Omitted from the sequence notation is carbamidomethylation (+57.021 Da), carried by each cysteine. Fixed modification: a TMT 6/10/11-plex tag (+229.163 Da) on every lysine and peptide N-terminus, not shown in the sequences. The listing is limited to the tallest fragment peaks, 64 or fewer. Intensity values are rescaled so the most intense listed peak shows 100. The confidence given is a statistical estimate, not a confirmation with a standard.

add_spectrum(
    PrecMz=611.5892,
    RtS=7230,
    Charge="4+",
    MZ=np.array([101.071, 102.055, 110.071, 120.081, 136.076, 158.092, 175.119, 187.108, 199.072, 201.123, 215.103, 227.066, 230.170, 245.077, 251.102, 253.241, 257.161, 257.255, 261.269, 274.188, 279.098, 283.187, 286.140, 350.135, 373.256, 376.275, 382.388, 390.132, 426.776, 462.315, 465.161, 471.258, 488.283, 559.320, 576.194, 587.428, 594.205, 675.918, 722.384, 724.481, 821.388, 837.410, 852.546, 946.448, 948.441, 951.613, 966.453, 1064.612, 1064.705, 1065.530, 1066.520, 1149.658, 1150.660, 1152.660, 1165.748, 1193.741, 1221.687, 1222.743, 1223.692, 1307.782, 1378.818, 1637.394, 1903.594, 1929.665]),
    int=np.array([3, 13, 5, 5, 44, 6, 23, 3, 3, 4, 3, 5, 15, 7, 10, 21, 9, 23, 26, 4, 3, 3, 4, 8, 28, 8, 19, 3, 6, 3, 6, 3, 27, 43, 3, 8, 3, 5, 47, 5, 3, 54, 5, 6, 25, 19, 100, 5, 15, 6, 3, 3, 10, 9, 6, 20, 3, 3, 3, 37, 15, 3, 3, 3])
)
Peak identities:
y1+ 175.119
y2+ 274.188
y3+ 373.256
y4+ 488.283
y5+ 559.320
y6+ 722.384
y7+ 837.410
y8+ 966.453
y9+ 1065.530
b1+ 587.428
b2+ 724.481
b3+ 852.546
b3++ 426.776
b4+ 951.613
b5+ 1064.705
b6+ 1193.741
b7+ 1307.782
b8+ 1378.818
y1-NH3+ 158.092
y2-NH3+ 257.161
y4-NH3+ 471.258
y8-H2O+ 948.441
a6+ 1165.748
int. DV-CO 187.108
int. DV 215.103
int. ED-H2O 227.066
int. ED 245.077
int. DY-CO 251.102
int. DY 279.098
int. ADV 286.140
int. DYA 350.135
int. DYAD 465.161
immonium Q 101.071
immonium E 102.055
immonium H 110.071
immonium Y 136.076
tag ion 230.170
Best match: KHQVLENAVEDYADVVR
Probability correct: 99%
Molecular formula: C102[13C]8H177N27[15N]2O33
Calculated mass: 2442.3273 Da
Intensity explained: 78%
Backbone bonds with an ion: 16 of 16
Source protein: Spectrin beta chain (MGAL_10B079156, A0A8B6DFL6)
Protein positions: 1640-1656
Organism: Mytilus galloprovincialis

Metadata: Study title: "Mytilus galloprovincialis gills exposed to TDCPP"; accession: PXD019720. The origin of the sample is Mytilus galloprovincialis. Sample details: run type: fraction series; material: gills; mixed conditions: control, solvent control (acetone) and TDCPP 10 µg/L at 7 and 28 days; extract: high pH reversed-phase peptide fraction; fraction: fraction 4. Digestion of the proteins employed trypsin. Measured on LTQ Orbitrap Elite.